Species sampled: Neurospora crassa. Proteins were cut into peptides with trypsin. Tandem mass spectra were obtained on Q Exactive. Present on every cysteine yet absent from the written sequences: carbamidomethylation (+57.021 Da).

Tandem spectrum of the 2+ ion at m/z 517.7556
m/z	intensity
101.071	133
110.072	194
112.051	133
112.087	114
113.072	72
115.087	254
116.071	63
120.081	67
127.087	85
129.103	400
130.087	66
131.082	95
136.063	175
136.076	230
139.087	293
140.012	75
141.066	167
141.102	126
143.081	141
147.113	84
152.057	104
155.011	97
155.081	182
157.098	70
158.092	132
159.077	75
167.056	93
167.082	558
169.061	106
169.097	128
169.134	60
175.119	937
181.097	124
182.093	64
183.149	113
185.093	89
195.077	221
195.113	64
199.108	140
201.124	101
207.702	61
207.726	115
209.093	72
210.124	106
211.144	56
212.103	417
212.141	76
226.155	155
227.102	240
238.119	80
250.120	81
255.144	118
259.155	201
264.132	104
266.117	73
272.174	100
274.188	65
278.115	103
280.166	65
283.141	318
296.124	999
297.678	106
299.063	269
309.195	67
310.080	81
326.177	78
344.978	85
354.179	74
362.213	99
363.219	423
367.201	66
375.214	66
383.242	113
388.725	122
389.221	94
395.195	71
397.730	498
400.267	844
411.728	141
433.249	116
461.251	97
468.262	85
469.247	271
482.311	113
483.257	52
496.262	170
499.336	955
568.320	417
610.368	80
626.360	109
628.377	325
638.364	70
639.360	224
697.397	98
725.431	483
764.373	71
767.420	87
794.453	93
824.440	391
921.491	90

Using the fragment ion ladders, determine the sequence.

Converting the precursor at m/z 517.7556 (2+) to neutral mass gives 1033.497 Da.

Starting from water plus a proton (19.018), the y series reads from the C-terminus:
y1 175.119: +156.101 = R
y3 400.267: +225.148 = tentatively K + P, order unknown
y4 499.336: +99.069 = V
y5 628.377: +129.041 = E
y6 725.431: +97.054 = P
The gap from the last y ion to the whole peptide (MH+) is 309.07, which corresponds to a gap of unknown composition

Reading from the N-terminal end, the b series starts at a proton (1.007):
b2 143.081: +142.074 = a gap consistent with A + A
b3 310.080: +166.999 = S(+79.97)

What the steps support is (142.074 Da)S[+79.9663]PEV(225.148 Da)R; they leave the rest open.

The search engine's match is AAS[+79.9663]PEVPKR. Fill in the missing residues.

AA accounts for the 142.074 gap (calc. 142.074).
PK accounts for the 225.148 gap (calc. 225.148).
Total: 1033.496 Da calculated, 1033.497 Da from the precursor.

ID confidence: 99%
Peaks accounted for:
175.119: y1 +R
400.267: y3 +PK
499.336: y4 +V
628.377: y5 +E
725.431: y6 +P
363.219: y6^2
143.081: b2 +AA
310.080: b3 +S[+79.9663]
158.092: y1-NH3
383.242: y3-NH3
482.311: y4-NH3
610.368: y5-H2O
794.453: y7-H3PO4
397.730: y7-H3PO4^2
433.249: y8-H3PO4^2
212.103: b3-H3PO4
115.087: a2
112.087: immonium R-NH3